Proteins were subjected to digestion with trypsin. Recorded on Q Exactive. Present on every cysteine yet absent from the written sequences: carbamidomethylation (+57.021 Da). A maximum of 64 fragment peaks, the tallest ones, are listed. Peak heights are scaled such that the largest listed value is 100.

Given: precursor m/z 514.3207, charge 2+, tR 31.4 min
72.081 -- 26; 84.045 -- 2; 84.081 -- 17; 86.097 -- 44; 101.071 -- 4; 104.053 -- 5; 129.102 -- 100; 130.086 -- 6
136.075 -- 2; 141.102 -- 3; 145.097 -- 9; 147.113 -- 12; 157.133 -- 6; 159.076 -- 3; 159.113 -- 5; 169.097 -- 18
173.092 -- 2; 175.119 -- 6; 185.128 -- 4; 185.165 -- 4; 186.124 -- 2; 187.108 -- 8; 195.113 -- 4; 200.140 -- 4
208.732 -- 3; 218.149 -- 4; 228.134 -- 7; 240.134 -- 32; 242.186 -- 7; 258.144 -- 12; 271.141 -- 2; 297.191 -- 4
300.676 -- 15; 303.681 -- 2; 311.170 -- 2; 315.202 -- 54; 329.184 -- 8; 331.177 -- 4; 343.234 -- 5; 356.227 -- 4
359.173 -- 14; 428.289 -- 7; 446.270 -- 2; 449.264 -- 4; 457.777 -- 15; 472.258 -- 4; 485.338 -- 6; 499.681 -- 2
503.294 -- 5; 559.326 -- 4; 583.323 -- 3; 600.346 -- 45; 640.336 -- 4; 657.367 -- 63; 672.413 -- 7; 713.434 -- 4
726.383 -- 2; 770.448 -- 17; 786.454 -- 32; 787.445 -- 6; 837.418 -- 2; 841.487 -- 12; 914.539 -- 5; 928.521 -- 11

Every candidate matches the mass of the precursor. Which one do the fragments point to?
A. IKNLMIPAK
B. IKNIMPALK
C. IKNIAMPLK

Final answer: A, IKNLMIPAK. b and y ion matches: 14 for A, 11 for B and 8 for C.

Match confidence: 99%
Explained peaks: 84.081 [immonium K-NH3], 86.097 [immonium L/I], 104.053 [immonium M], 129.102 [y1-H2O], 130.086 [y1-NH3], 147.113 [y1], 200.140 [y2-H2O], 218.149 [y2], 242.186 [b2], 297.191 [y3-H2O], 300.676 [b5++], 315.202 [y3], 356.227 [b3], 359.173 [int(NLM)], 428.289 [y4], 449.264 [y8-NH3++], 457.777 [y8++], 472.258 [int(NLMI)], 559.326 [y5], 583.323 [b5-NH3], 600.346 [b5], 672.413 [y6], 713.434 [b6], 786.454 [y7], 914.539 [y8]
Probable second peptide in the scan: VSALGPGGLTR (2+), giving 175.119 [y1], 187.108 [b2], 258.144 [b3], 446.270 [y4], 503.294 [y5], 657.367 [y7], 770.448 [y8], 841.487 [y9], 928.521 [y10]